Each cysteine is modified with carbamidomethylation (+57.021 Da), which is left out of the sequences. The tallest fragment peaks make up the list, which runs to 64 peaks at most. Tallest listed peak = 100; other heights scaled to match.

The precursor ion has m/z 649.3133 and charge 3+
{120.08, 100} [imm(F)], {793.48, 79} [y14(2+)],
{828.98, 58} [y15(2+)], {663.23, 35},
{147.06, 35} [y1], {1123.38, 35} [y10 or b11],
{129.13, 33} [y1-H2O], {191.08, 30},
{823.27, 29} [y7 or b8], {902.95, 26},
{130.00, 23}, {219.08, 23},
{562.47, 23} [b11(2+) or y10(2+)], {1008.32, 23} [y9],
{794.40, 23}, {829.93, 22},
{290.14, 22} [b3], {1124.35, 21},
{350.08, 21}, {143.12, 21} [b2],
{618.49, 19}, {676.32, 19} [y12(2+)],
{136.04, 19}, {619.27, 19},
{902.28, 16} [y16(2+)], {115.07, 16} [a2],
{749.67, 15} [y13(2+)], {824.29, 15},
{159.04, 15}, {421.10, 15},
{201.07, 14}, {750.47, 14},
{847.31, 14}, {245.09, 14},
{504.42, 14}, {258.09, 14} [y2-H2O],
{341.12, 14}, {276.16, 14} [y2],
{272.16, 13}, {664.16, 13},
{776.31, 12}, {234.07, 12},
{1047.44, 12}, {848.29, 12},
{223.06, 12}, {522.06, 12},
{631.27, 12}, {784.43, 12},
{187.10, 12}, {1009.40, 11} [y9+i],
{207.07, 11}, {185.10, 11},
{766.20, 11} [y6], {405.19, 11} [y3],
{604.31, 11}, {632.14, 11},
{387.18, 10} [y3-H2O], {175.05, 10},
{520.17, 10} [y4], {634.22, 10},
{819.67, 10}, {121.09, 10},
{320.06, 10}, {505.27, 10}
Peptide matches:
  AAFASFDIDGKGFVDEEK (99%)
Modifications: none
Mass error: +3.9 ppm
Intensity explained: 48%
Bonds covered: 11 of 17
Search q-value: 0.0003
Protein match: EF-hand domain-containing protein (A0A913WPM8)
Species: Exaiptasia diaphana
Residues whose order the peaks leave open: D7-D9, G10-G12, F13-V14

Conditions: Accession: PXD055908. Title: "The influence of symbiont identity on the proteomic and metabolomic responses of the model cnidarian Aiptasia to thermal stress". Species sampled: Exaiptasia diaphana. Host fraction separated from symbionts by centrifugation, freeze-dried; proteins from metabolite-extraction pellet by filter-aided prep (SDC, reduction, alkylation, trypsin), C18 desalting; nanoLC C18 gradient, Orbitrap Fusion Lumos DDA top-20 HCD, ion-trap MS2. Sample conditions: material: host tissue fraction (symbionts removed). The protease used was trypsin. Acquisition details: instrument Orbitrap Fusion Lumos, fragmentation HCD. Low-resolution MS/MS; allow 0.5 m/z on fragment masses.